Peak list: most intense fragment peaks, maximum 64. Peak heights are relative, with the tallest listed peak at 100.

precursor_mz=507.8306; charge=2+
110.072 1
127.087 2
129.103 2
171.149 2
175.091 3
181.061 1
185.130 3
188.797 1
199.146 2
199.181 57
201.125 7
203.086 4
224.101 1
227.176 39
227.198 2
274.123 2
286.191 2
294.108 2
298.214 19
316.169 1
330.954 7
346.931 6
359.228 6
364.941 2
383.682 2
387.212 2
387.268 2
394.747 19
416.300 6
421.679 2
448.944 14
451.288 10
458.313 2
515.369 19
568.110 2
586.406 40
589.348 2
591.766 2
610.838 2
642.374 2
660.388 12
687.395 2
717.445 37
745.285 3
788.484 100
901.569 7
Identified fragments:
416.300: y3
515.369: y4
586.406: y5
717.445: y6
359.228: y6^2
788.484: y7
394.747: y7^2
901.569: y8
451.288: y8^2
227.176: b2
298.214: b3
129.103: y1-18
286.191: y2-17
199.181: a2
175.091: int(AM-28)
185.130: int(LA)
203.086: int(AM)
274.123: int(AMA)
316.169: int(LAM)
Ranking:
  LLAMAVIRK: 99%
Modified residues: none; Chemical formula: C46H87N13O10S; Mass error: +4.6 ppm; Source protein: THAP domain-containing protein 11 (THAP11, Q96EK4); Protein positions: 302-310; Protein's organism: Homo sapiens; Stretches of unproven order: I7-K9

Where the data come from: Organism(s): Homo sapiens. The proteins were cleaved with trypsin. Ion dissociation was performed by HCD.